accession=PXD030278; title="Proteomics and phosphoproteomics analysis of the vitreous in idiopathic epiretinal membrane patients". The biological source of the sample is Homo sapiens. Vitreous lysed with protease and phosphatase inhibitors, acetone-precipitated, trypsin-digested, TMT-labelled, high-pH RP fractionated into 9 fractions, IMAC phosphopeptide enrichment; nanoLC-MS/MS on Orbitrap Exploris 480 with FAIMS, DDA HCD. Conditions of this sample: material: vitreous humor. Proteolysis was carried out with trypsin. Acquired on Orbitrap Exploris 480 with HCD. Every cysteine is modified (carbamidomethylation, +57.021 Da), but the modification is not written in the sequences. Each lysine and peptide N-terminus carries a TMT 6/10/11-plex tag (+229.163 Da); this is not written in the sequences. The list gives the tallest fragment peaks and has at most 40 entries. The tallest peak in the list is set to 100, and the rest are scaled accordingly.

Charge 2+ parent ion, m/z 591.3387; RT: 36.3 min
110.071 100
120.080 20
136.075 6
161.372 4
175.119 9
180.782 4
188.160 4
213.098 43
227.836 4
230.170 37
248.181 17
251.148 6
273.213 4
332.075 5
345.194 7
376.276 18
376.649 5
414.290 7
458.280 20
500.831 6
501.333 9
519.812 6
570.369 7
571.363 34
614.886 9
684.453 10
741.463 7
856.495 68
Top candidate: DLLIGDIHG
ID confidence: 0.99
Runners-up: none found
Error: -2.2 ppm
Bond coverage: 7 of 8
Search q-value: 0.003
From protein: Low-density lipoprotein receptor-related protein 2 (LRP2, P98164)
Protein positions: 403-411
Neutral mass: 1180.663 Da
Residues whose order the peaks leave open: H8-G9
Peak identities: y2 at 213.10, b1 at 345.19, b2 at 458.28, b3 at 571.36, b4 at 684.45, b5 at 741.46, b6 at 856.50, internal-IH at 251.15, imm(H) at 110.07, intact tag at 230.17